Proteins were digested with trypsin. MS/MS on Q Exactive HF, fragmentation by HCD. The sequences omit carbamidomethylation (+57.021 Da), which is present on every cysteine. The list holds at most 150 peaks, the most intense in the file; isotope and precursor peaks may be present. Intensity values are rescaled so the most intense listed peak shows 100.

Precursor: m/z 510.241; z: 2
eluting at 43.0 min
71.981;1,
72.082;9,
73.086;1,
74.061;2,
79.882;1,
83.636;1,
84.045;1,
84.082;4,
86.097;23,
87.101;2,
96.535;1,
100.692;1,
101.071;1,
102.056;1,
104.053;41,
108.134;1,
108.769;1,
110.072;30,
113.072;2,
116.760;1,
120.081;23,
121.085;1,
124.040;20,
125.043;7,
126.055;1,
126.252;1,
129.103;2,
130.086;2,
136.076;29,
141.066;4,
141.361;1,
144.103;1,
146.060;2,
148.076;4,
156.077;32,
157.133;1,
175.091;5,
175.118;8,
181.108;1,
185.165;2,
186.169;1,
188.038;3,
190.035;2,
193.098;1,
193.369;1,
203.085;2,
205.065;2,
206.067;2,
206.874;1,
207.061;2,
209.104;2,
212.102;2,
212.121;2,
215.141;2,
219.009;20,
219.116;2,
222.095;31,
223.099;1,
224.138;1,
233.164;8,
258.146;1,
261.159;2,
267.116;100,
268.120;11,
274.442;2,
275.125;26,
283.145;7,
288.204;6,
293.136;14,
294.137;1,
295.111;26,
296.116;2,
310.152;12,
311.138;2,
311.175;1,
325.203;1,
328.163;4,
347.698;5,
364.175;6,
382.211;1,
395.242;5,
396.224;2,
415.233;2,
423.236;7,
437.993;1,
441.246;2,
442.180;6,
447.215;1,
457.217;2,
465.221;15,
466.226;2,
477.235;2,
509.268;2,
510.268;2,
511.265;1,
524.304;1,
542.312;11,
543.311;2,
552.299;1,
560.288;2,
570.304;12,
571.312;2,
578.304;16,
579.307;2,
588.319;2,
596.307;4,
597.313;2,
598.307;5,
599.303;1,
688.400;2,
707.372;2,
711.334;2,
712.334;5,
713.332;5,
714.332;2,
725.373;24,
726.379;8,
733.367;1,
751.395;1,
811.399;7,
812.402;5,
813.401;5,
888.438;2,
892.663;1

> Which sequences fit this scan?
{"MYFLTAHH": "very high"}

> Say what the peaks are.
* 74.061 = imm(T)
* 86.097 = imm(L/I)
* 87.101 = imm(L/I) isotope
* 104.053 = imm(M)
* 110.072 = imm(H)
* 120.081 = imm(F)
* 121.085 = imm(F) isotope
* 136.076 = imm(Y)
* 156.077 = y1
* 181.108 = int AH-CO
* 209.104 = int AH
* 215.141 = int LT
* 233.164 = int FL-CO
* 261.159 = int FL
* 267.116 = a2
* 268.120 = a2 isotope
* 275.125 = y2-H2O
* 283.145 = int YF-CO
* 293.136 = y2
* 294.137 = y2 isotope
* 295.111 = b2
* 296.116 = b2 isotope
* 310.152 = int TAH
* 311.138 = int YF
* 364.175 = y3
* 423.236 = int LTAH
* 442.180 = b3
* 447.215 = y4-H2O
* 465.221 = y4
* 466.226 = y4 isotope
* 560.288 = y5-H2O
* 578.304 = y5
* 579.307 = y5 isotope
* 725.373 = y6
* 726.379 = y6 isotope
* 888.438 = y7

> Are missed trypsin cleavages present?
Count: 0.

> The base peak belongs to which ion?
The peak at m/z 267.116 belongs to a2, i.e. the first 2 residues (MY), charge 1+, minus CO.

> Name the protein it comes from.
Protease 1 (P15636, Achromobacter lyticus), residues 255 to 262.

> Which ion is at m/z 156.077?
m/z 156.077 is y1: the last residue (H), charge 1+.